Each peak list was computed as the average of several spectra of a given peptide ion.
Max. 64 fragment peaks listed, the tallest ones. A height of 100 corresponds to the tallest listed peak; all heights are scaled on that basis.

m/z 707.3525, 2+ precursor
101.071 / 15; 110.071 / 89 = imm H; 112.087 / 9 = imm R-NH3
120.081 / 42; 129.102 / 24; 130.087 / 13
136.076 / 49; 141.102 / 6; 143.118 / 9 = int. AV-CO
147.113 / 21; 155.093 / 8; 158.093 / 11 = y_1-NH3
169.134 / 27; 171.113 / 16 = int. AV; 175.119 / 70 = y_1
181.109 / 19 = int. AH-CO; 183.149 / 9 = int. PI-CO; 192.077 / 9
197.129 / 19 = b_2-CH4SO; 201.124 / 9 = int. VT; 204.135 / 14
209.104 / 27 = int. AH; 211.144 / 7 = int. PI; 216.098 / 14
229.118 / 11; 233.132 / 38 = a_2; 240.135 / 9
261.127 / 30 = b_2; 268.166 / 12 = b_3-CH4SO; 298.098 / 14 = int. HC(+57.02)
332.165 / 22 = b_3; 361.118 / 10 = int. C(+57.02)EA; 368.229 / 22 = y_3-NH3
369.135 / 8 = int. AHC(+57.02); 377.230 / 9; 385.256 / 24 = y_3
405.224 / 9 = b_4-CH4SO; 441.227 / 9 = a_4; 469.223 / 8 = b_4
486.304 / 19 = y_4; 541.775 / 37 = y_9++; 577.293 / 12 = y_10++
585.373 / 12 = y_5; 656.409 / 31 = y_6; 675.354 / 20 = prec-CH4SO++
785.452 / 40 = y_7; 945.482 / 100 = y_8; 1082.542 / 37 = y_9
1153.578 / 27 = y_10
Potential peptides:
1. M(+15.99)LAHC(+57.02)EAVTPIR (confidence 99%)
Formula: C59H100N18O18S2; Share of listed intensity explained: 75%; Bonds covered: 9 of 11; Protein: Enoyl-[acyl-carrier-protein] reductase [NADH] FabI (fabI, P0AEK4); Residues: 206-217; Protein's organism: Escherichia coli; Order not shown by the fragments: M1-L2, P10-I11

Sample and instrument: Material from Escherichia coli was analysed. MS2 fragmentation method: HCD.